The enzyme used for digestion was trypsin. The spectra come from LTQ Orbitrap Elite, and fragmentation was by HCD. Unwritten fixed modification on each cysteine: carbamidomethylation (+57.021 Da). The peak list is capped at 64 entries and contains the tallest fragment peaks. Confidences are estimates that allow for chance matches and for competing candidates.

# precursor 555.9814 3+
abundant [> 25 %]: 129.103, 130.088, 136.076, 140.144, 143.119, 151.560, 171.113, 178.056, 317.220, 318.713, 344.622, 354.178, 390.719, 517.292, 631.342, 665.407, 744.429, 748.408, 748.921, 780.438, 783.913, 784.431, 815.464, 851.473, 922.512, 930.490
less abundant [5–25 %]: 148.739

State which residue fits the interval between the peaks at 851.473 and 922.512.
The interval measures 71.039 and matches alanine (A), residue mass 71.037.

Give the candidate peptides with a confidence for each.
VAARPAVDAALNAEGLK (99%)

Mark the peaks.
b8+ (780.438); y6+ (631.342); b10+ (922.512); y7+ (744.429); b9+ (851.473); y1-H2O+ (129.103); y8+ (815.464); a2+ (143.119); b2+ (171.113); y5+ (517.292); y15++ (748.408); b8++ (390.719); y3+ (317.220); y1-NH3+ (130.088); b7+ (665.407)